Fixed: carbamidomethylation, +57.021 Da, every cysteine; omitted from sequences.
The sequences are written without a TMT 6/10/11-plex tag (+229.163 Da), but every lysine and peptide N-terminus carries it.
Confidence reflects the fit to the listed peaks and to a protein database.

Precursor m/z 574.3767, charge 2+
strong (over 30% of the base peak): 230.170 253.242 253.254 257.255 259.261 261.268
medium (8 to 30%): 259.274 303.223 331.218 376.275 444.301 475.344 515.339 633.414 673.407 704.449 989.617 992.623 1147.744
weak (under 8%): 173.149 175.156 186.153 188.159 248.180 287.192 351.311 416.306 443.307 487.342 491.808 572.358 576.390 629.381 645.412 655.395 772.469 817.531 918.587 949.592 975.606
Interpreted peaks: 376.28: y1+ | 475.34: y2+ | 576.39: y3+ | 633.41: y4+ | 704.45: y5+ | 817.53: y6+ | 331.22: b1+ | 444.30: b2+ | 515.34: b3+ | 572.36: b4+ | 673.41: b5+ | 772.47: b6+ | 655.40: b5-H2O+ | 303.22: a1+ | 416.31: a2+ | 487.34: a3+ | 645.41: a5+ | 1147.74: parent+ | 230.17: whole tag
Putative peptide: TLAGTVK
Match confidence: secure, 99%
Competing matches: nothing close
Modified residues: only the fixed ones | Formula: C46[13C]8H96N10[15N]2O14 | Calculated monoisotopic mass: 1146.7378 Da | Backbone bonds with an ion: 6 of 6 | Source protein: Large ribosomal subunit protein uL11 (MGAL_10B088256, A0A8B6CEW5) | Organism: Mytilus galloprovincialis

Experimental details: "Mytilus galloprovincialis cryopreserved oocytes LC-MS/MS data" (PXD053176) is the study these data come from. Sample species: Mytilus galloprovincialis. Recorded for this sample: material: oocytes; multiplexed conditions: seawater control, DMSO 1.5 M, ethylene glycol 1.5 M, each cryoprotectant with flash freezing or monitored slow freezing; fraction: 6. Proteins were cut into peptides with trypsin. What were the spectra measured on? LTQ Orbitrap Elite.